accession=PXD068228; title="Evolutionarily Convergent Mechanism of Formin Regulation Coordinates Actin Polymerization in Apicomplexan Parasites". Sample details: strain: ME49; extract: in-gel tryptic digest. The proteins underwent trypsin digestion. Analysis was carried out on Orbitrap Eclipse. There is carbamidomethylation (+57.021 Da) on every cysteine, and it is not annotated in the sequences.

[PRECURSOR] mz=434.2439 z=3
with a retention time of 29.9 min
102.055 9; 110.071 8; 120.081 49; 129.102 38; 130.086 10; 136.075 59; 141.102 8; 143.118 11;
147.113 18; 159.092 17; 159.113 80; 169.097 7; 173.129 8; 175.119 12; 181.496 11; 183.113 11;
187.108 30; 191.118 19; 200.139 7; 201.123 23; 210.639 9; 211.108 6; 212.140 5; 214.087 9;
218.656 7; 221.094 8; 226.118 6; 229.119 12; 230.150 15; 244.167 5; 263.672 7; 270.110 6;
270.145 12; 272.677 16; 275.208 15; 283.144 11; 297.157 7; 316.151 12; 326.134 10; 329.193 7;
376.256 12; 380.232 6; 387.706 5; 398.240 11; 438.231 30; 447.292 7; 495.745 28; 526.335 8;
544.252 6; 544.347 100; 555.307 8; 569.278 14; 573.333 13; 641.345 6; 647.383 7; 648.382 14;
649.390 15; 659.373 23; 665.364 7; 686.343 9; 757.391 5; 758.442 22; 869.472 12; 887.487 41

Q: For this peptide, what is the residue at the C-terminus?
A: K, that is, lysine.

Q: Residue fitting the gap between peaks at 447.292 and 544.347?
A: Subtraction gives 97.055, which matches the residue mass of proline (P) (97.053).

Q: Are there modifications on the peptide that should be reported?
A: No, none to report.

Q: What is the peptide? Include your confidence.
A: GGISVEVDPATKK
How sure: almost certain

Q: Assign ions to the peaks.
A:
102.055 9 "immonium E"; 110.071 8 "unassigned"; 120.081 49 "unassigned"; 129.102 38 "y1-H2O"; 130.086 10 "y1-NH3"; 136.075 59 "unassigned"; 141.102 8 "unassigned"; 143.118 11 "unassigned";
147.113 18 "y1"; 159.092 17 "unassigned"; 159.113 80 "unassigned"; 169.097 7 "unassigned"; 173.129 8 "unassigned"; 175.119 12 "unassigned"; 181.496 11 "unassigned"; 183.113 11 "unassigned";
187.108 30 "unassigned"; 191.118 19 "unassigned"; 200.139 7 "a3"; 201.123 23 "unassigned"; 210.639 9 "unassigned"; 211.108 6 "unassigned"; 212.140 5 "unassigned"; 214.087 9 "unassigned";
218.656 7 "unassigned"; 221.094 8 "unassigned"; 226.118 6 "unassigned"; 229.119 12 "unassigned"; 230.150 15 "unassigned"; 244.167 5 "unassigned"; 263.672 7 "y5-H2O++"; 270.110 6 "unassigned";
270.145 12 "int. PAT"; 272.677 16 "y5++"; 275.208 15 "y2"; 283.144 11 "unassigned"; 297.157 7 "b4-H2O"; 316.151 12 "int. SVE"; 326.134 10 "unassigned"; 329.193 7 "unassigned";
376.256 12 "y3"; 380.232 6 "unassigned"; 387.706 5 "unassigned"; 398.240 11 "int. PATK"; 438.231 30 "unassigned"; 447.292 7 "y4"; 495.745 28 "unassigned"; 526.335 8 "y5-H2O";
544.252 6 "unassigned"; 544.347 100 "y5"; 555.307 8 "unassigned"; 569.278 14 "unassigned"; 573.333 13 "unassigned"; 641.345 6 "unassigned"; 647.383 7 "unassigned"; 648.382 14 "unassigned";
649.390 15 "unassigned"; 659.373 23 "y6"; 665.364 7 "unassigned"; 686.343 9 "unassigned"; 757.391 5 "unassigned"; 758.442 22 "y7"; 869.472 12 "y8-H2O"; 887.487 41 "y8"

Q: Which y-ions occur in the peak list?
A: y1, y2, y3, y4, y5, y6, y7 and y8.